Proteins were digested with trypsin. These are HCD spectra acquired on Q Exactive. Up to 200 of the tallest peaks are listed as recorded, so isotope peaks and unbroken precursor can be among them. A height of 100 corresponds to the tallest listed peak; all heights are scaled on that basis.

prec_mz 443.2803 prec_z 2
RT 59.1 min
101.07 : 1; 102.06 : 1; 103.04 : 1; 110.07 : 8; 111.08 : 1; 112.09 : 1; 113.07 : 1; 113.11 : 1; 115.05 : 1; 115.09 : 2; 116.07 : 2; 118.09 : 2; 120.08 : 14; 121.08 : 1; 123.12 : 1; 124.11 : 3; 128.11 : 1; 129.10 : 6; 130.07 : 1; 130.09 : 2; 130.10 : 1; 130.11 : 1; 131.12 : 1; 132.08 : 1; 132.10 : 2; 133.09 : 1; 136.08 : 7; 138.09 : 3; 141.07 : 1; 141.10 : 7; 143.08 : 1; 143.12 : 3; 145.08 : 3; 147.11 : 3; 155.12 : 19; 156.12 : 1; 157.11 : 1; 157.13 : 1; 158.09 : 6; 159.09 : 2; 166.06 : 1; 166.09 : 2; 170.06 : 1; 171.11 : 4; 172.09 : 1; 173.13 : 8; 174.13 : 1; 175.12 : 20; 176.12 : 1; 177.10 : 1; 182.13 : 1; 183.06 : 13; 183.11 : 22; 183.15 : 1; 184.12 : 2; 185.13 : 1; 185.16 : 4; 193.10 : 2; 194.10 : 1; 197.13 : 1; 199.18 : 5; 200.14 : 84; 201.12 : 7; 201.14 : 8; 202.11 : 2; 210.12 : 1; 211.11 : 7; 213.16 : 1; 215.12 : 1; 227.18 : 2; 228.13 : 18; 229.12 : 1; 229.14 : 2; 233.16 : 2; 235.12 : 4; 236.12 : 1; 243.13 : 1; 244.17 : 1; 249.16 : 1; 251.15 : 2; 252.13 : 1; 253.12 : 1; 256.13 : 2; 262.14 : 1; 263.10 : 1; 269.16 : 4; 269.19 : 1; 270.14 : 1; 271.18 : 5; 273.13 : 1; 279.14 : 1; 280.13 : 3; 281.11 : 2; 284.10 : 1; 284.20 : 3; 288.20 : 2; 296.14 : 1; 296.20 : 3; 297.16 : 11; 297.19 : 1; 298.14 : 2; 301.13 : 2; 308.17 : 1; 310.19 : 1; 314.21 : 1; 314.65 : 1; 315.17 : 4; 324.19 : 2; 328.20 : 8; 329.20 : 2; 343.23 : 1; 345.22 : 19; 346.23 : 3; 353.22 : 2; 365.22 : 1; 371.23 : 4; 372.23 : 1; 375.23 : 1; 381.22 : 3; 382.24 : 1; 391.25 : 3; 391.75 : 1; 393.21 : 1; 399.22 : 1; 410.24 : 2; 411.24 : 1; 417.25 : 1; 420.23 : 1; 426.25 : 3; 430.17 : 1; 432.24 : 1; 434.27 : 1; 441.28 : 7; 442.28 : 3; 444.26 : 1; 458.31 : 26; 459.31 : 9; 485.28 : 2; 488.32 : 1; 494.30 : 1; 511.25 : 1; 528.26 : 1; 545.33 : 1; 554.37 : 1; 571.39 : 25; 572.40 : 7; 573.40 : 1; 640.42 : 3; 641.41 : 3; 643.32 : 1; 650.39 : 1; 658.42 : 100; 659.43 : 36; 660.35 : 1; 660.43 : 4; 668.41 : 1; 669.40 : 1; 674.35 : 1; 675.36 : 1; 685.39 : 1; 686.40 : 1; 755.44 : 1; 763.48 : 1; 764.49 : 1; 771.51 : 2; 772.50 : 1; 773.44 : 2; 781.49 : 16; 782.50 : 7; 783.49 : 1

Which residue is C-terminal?
The residue is arginine (R).

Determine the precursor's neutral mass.
From (m/z − 1.00728) × 2 we get 884.546 Da.

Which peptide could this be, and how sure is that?
NLSILGIR
P(correct): 0.99

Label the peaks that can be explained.
m/z 112.09: imm R-NH3
m/z 143.12: internal-LG-CO
m/z 157.11: y1-H2O
m/z 158.09: y1-NH3
m/z 171.11: internal-LG
m/z 173.13: internal-LS-CO
m/z 174.13: internal-LS-CO iso1
m/z 175.12: y1
m/z 176.12: y1 iso1
m/z 183.11: internal-LS-H2O
m/z 184.12: internal-LS-H2O iso1
m/z 199.18: internal-IL-CO
m/z 200.14: a2
m/z 201.12: internal-LS
m/z 201.14: a2 iso1
m/z 210.12: b2-H2O
m/z 211.11: b2-NH3
m/z 227.18: internal-IL
m/z 228.13: b2
m/z 229.14: b2 iso1
m/z 271.18: y2-NH3
m/z 284.20: internal-ILG
m/z 288.20: y2
m/z 296.20: internal-LSI-H2O
m/z 297.16: b3-H2O
m/z 298.14: b3-NH3
m/z 314.21: internal-LSI
m/z 315.17: b3
m/z 328.20: y3-NH3
m/z 345.22: y3
m/z 346.23: y3 iso1
m/z 371.23: internal-SILG
m/z 372.23: internal-SILG iso1
m/z 410.24: b4-H2O
m/z 434.27: precursor-H2O 2+
m/z 441.28: y4-NH3
m/z 442.28: y4-NH3 iso1
m/z 458.31: y4
m/z 459.31: y4 iso1
m/z 554.37: y5-NH3
m/z 571.39: y5
m/z 572.40: y5 iso1
m/z 573.40: y5 iso2
m/z 640.42: y6-H2O
m/z 658.42: y6
m/z 659.43: y6 iso1
m/z 660.43: y6 iso2
m/z 771.51: y7

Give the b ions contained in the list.
b2 and b3.